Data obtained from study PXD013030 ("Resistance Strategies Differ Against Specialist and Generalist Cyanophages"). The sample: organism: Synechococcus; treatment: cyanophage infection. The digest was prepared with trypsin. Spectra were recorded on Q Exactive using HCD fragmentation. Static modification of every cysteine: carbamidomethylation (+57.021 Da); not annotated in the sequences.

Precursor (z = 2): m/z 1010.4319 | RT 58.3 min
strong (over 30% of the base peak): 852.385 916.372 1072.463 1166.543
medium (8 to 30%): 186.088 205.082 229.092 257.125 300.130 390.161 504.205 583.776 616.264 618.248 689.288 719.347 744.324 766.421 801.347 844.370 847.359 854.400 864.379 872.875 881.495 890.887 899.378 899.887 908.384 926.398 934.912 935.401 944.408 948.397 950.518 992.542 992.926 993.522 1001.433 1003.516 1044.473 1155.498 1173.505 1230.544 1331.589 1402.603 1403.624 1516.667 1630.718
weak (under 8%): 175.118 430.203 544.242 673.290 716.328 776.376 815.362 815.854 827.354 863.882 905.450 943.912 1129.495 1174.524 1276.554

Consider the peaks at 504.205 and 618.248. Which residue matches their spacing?
Difference 114.043, in line with asparagine (N) (residue mass 114.043).

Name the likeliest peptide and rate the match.
TDGRGEGAGN(+0.98)GVTGTANNGGAAD (99%)

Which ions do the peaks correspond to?
186.088 internal AN, 205.082 y2, 229.092 internal NN, 257.125 internal GGAA, 300.130 internal ANN, 390.161 y5, 430.203 b4, 504.205 y6, 616.264 b6, 618.248 y7, 673.290 b7, 689.288 y8, 716.328 a8, 744.324 b8, 801.347 b9, 815.854 b18^2+, 844.370 b19^2+, 847.359 y10, 863.882 b20-H2O^2+, 864.379 b20-H2O^2+ M+1, 872.875 b20^2+, 899.378 b21-H2O^2+, 899.887 b21-NH3^2+, 908.384 b21^2+, 916.372 b10, 934.912 b22-H2O^2+, 935.401 b22-NH3^2+, 943.912 b22^2+, 944.408 b22^2+ M+1, 948.397 y11, 1001.433 p-H2O^2+, 1044.473 a12, 1072.463 b12, 1155.498 b13-H2O, 1173.505 b13, 1230.544 b14, 1276.554 y15, 1331.589 b15, 1402.603 b16, 1516.667 b17, 1630.718 b18

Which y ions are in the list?
y2, y5, y6, y7, y8, y10, y11 and y15.

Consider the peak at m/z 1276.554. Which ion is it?
Peak m/z 1276.554 -> y15: the last 15 residues (GNGVTGTANNGGAAD), charge 1+.